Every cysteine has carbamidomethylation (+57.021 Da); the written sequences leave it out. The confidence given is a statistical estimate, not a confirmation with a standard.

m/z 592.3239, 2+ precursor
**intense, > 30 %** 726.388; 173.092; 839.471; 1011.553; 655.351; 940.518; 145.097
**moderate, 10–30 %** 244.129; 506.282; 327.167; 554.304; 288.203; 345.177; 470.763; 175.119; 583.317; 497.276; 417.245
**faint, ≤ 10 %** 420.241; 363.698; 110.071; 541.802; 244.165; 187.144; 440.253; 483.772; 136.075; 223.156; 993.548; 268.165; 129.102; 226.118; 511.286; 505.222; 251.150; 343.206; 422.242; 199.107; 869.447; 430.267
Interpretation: TAATLATHELR [99%]
Elemental formula: C50H86N16O17
Theoretical neutral mass: 1182.6357 Da
Precursor error: -2.1 ppm
Share of listed intensity explained: 90%
Source protein: Leucine-rich repeat-containing protein 47 (LRRC47, Q8N1G4)
Residues: 371-381
Observed mass: 1182.633 Da
Order not shown by the fragments: none
Marked peaks: H immonium at 110.071, a2 at 145.097, b2 at 173.092, y1 at 175.119, b3-H2O at 226.118, b3 at 244.129, y2 at 288.203, b4-H2O at 327.167, b4 at 345.177, y6++ at 363.698, y3 at 417.245, y7++ at 420.241, b5-H2O at 440.253, y8++ at 470.763, y9-H2O++ at 497.276, y9++ at 506.282, b6-H2O at 511.286, y10++ at 541.802, y4 at 554.304, precursor-H2O++ at 583.317, y5 at 655.351, y6 at 726.388, y7 at 839.471, y8 at 940.518, y9-H2O at 993.548, y9 at 1011.553

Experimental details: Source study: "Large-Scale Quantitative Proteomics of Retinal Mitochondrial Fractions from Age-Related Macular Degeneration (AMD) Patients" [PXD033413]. The sample was taken from Homo sapiens. Conditions of this sample: material: retinal pigment epithelium, organelle-enriched fraction; clinical group: early AMD (Minnesota Grading System stage 2). For digestion, trypsin was used. The spectra were recorded on Orbitrap Fusion Lumos.